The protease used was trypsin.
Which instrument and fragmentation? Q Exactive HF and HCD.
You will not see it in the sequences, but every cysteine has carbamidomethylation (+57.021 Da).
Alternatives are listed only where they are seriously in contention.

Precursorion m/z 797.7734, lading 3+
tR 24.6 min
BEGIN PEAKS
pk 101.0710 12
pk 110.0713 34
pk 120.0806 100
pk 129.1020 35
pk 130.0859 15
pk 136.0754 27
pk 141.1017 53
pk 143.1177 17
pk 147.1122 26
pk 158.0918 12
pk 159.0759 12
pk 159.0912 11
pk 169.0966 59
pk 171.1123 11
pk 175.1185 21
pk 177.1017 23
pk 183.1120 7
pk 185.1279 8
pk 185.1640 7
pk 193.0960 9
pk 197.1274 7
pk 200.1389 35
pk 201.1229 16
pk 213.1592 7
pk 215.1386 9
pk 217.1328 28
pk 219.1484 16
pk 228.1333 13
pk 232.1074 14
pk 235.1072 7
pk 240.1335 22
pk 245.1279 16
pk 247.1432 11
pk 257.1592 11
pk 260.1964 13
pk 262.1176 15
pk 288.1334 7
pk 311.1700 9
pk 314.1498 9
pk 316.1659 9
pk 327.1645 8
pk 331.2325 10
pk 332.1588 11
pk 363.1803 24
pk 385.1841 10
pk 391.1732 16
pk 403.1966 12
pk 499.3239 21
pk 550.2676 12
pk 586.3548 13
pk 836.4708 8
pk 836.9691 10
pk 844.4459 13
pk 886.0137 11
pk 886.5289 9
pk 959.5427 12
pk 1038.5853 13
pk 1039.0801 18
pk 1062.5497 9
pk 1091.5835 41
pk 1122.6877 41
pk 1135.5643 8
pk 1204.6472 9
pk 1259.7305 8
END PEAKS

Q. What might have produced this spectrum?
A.
  APFSAFVNNLAHPAAAIISPAALK 99%

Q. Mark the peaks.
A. 110.0713 [imm. H], 120.0806 [imm. F], 129.1020 [y1-H2O], 130.0859 [y1-NH3], 141.1017 [a2], 147.1122 [y1], 159.0759 [internal-SA], 169.0966 [b2], 183.1120 [internal-IS-H2O], 185.1279 [internal-LA], 200.1389 [internal-NL-CO], 201.1229 [internal-IS], 217.1328 [internal-PF-CO], 219.1484 [internal-FV-CO], 228.1333 [internal-NL], 235.1072 [internal-FS], 240.1335 [internal-PAA], 245.1279 [internal-PF], 247.1432 [internal-FV], 260.1964 [y2], 311.1700 [internal-PAAA], 314.1498 [internal-PFS-H2O], 316.1659 [b3], 327.1645 [internal-SPAA], 331.2325 [y3], 332.1588 [internal-PFS], 385.1841 [b4-H2O], 403.1966 [b4], 499.3239 [y5], 550.2676 [internal-PFSAF], 586.3548 [y6], 836.4708 [y17++], 836.9691 [y17++ M+1], 886.0137 [y18++], 959.5427 [y19++], 1038.5853 [y21++], 1039.0801 [y21++ M+1], 1122.6877 [y12], 1259.7305 [y13]

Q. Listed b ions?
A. b2, b3 and b4.

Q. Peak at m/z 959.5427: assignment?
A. That peak, m/z 959.5427, is y19++: the last 19 residues (FVNNLAHPAAAIISPAALK), charge 2+.

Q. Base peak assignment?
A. The identity of the m/z 120.0806 peak is imm. F: the immonium ion of phenylalanine.

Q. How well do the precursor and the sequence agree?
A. Theoretical m/z = 797.7776, thus error = -5.3 ppm.